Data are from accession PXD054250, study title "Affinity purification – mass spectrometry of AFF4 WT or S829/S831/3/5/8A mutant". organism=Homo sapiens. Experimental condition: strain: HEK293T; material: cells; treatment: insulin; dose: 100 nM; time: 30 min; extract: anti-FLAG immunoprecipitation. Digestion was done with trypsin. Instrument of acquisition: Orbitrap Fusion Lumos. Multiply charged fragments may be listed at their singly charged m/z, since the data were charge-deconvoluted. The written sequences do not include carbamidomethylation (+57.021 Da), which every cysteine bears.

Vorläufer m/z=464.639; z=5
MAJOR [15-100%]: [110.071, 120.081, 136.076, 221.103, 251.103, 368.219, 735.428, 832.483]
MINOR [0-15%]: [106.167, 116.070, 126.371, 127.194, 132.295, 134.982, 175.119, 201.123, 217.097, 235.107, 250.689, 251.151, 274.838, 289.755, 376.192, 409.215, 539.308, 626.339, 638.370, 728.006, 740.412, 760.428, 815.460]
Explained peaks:
175.119 y1
539.308 y4
638.370 y5
735.428 y6
368.219 y6^2
832.483 y7
815.460 y7-NH3
626.339 y11-NH3^2
235.107 a2
251.151 LH internal
110.071 immonium H
120.081 immonium F
136.076 immonium Y
Suggested sequence: FDYDLFLHLEGHPPVNHLR
Probability: 0.90
Other possibilities: -
PTMs: none
Theoretical neutral mass: 2318.1596 Da
Bond coverage: 5 of 18
From protein: Protein AF-9 (MLLT3, P42568)
Observed mass: 2318.159 Da
Order taken from the database: F1-H12, N16-L18